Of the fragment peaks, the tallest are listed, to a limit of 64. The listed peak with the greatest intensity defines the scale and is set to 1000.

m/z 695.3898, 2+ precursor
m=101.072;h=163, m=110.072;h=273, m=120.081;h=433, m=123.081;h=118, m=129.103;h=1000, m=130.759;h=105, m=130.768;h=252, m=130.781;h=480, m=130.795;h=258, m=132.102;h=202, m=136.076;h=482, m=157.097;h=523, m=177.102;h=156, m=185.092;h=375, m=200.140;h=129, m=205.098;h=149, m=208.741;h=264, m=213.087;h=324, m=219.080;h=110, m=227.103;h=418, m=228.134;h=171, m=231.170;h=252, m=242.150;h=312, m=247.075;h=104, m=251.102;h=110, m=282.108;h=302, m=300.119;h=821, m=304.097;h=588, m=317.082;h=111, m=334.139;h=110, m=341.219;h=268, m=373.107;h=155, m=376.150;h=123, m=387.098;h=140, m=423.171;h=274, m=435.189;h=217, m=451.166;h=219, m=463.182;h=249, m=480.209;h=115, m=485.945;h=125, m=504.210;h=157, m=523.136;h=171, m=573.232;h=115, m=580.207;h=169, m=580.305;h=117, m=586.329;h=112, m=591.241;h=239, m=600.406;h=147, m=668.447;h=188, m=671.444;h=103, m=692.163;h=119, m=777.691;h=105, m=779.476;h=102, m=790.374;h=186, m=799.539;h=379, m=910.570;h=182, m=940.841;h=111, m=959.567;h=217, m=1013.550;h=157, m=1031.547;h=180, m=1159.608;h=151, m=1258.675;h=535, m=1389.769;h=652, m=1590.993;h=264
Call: SPDYQKAKLQVL (firm)
Modified residues: none
Elemental formula: C63H104N16O19
Theoretical neutral mass: 1388.7664 Da
Precursor mass error: -0.9 ppm
Backbone bonds with an ion: 9 of 11
Protein: Membrane-spanning 4-domains subfamily A member 3 (MS4A3, Q96HJ5)
Residues the ladder does not order: S1-P2, K8-L9
Peak labels: 101.07 imm(Q), 132.10 y1, 136.08 imm(Y), 157.10 a2, 185.09 b2, 231.17 y2, 282.11 b3-H2O, 300.12 b3, 341.22 y3-H2O, 376.15 PDY internal, 435.19 a4, 463.18 b4, 504.21 PDYQ internal, 573.23 b5-H2O, 580.31 b10++, 591.24 b5, 600.41 y5, 671.44 y6, 790.37 b7, 799.54 y7, 910.57 y8-NH3, 1013.55 b9-H2O, 1031.55 b9, 1159.61 b10, 1258.68 b11, 1389.77 parent

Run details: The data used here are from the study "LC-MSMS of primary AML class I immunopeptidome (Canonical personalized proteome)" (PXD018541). Biological source: Homo sapiens. About 98 million thawed leukemic blasts were snap-frozen. MHC class I peptides were immunopurified and analysed by label-free LC-MS/MS on a Q Exactive HF, mostly in two technical replicates per sample. The sample: material: leukemic blasts; clinical group: acute myeloid leukemia; extract: MHC class I peptides. The experiment did not involve protease digestion of the sample. The experiment used Q Exactive HF as its mass spectrometer.